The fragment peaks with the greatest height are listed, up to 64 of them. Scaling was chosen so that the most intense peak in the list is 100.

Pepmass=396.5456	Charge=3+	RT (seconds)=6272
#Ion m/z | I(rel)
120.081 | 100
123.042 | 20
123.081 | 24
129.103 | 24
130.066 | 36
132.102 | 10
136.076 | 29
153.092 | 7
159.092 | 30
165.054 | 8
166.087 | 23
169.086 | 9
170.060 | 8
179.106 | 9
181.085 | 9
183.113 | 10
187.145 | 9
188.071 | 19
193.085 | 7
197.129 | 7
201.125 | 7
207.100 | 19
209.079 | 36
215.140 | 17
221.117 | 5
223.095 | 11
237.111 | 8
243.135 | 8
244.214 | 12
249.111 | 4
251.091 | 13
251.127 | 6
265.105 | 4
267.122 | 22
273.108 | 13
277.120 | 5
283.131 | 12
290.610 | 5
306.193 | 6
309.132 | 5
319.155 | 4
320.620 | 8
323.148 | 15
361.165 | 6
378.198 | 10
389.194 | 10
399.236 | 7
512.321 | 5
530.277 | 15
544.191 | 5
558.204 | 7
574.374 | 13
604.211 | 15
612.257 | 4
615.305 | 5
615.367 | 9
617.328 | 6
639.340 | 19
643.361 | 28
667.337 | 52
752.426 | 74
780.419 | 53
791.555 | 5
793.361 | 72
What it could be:
* LERLMHLEF (0.99)
PTMs: none
Molecular formula: C54H86N14O14S
Precursor mass error: -1.6 ppm
Explained intensity: 32%
Bonds covered: 6 of 8
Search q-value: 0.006
Species: Homo sapiens
Precursor neutral mass: 1186.615 Da
Order not fixed by the main ion series: L1-E2, L7-E8
Ion assignments:
166.087  y1
243.135  b2
399.236  b3
512.321  b4
643.361  b5
780.419  b6
277.120  y2-18
215.140  a2
615.367  a5
752.426  a6
530.277  int. ERLM
120.081  imm(F)

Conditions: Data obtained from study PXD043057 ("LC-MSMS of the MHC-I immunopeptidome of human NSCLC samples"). Sample source (organism): Homo sapiens. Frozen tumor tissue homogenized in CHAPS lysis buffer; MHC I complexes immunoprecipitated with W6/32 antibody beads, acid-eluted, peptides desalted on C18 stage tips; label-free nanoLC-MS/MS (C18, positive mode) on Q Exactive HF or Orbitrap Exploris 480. Peptides analyzed as is, no protease digest.